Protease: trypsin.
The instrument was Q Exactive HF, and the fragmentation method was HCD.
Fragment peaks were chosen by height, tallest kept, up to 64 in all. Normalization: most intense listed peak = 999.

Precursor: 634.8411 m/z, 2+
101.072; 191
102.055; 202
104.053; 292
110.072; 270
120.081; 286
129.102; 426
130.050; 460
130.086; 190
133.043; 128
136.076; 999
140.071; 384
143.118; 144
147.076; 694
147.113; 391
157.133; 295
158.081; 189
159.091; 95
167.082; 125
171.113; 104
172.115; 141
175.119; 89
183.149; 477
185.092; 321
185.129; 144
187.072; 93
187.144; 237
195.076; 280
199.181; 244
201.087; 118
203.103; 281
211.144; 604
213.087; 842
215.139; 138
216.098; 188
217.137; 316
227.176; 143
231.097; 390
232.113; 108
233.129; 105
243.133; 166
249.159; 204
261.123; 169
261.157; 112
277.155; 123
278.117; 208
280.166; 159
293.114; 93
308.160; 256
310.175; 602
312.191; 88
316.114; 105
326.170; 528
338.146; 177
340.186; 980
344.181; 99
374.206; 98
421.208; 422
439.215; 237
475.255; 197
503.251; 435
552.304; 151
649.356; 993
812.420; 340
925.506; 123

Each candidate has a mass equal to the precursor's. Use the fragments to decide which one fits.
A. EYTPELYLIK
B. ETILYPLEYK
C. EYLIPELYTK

Candidate B: ETILYPLEYK.

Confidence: 0.99
Matched peaks:
102.055 a1
129.102 y1-H2O
130.086 y1-NH3
136.076 imm Y
147.113 y1
203.103 a2
213.087 b2-H2O
231.097 b2
310.175 y2
326.170 b3-H2O
340.186 internal PLE
344.181 b3
374.206 internal LYP
421.208 y3-H2O
439.215 y3
503.251 internal YPLE
552.304 y4
649.356 y5
812.420 y6
925.506 y7